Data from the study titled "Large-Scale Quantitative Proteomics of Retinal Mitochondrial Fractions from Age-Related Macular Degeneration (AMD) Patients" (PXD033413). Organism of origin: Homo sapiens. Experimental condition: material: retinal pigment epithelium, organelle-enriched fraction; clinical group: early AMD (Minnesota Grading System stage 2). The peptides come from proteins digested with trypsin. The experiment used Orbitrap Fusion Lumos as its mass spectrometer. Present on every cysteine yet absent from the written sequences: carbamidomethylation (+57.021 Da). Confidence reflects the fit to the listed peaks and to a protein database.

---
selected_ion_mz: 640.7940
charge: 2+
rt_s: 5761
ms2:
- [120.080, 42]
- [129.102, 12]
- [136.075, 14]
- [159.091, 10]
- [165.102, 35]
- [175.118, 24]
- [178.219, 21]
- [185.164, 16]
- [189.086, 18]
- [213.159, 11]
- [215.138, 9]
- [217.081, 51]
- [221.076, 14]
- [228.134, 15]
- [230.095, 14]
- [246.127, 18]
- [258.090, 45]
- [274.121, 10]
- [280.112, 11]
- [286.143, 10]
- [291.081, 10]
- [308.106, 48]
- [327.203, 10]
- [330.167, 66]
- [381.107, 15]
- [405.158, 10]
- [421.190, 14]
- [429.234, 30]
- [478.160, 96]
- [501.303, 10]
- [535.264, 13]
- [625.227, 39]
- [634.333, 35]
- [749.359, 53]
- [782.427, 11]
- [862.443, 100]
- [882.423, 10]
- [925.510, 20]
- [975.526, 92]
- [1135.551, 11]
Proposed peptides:
1. SEIVVQFPCSD: 0.99
Elemental formula: C55H85N13O20S
Calculated monoisotopic mass: 1279.5755 Da
Mass error: -1.6 ppm
Matched intensity: 36%
Bond coverage: 7 of 10
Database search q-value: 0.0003
Taxon: Homo sapiens
Precursor neutral mass: 1279.573 Da
Peptide ends: one end was not made by the enzyme
Peak identities: 478.160 = y4 | 330.167 = b3 | 217.081 = b2 | 120.080 = imm. F | 625.227 = y5 | 429.234 = b4 | 189.086 = a2 | 381.107 = y3 | 221.076 = y2 | 327.203 = int. VVQ | 405.158 = int. FPC